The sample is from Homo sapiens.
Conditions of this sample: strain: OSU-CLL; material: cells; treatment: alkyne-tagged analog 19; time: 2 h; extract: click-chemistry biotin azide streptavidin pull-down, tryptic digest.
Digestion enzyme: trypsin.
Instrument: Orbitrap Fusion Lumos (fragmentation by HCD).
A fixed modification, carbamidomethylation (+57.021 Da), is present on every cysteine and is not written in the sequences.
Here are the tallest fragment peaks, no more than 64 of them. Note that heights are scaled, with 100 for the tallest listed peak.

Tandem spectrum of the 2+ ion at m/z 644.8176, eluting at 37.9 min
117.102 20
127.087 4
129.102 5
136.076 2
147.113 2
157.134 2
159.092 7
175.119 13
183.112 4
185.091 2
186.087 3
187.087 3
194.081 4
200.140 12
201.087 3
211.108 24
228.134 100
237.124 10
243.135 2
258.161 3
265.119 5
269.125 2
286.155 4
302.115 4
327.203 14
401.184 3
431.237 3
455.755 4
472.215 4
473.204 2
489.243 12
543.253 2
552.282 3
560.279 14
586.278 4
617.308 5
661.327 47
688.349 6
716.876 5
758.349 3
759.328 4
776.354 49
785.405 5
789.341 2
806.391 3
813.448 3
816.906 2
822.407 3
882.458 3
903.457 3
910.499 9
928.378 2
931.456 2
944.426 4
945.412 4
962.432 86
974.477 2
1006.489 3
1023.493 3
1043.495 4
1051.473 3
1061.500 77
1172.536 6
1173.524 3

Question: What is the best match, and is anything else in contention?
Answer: VQVWDTAGQER [0.99]

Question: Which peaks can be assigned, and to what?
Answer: b2 at 228.134, y8 at 962.432, y9 at 1061.500, y7 at 776.354, y6 at 661.327, b2-NH3 at 211.108, b3 at 327.203, y5 at 560.279, y1 at 175.119, y4 at 489.243, a2 at 200.140, W immonium at 159.092, y10-NH3 at 1172.536, y8-H2O at 944.426, internal-VW at 286.155, y10-H2O 2+ at 586.278, y8-NH3 at 945.412, internal-WD at 302.115, y9-H2O at 1043.495, y4-NH3 at 472.215, y7-NH3 at 759.328, y7-H2O at 758.349, internal-GQ at 186.087, internal-VWD at 401.184, internal-VW-CO at 258.161, y8-NH3 2+ at 473.204, y5-NH3 at 543.253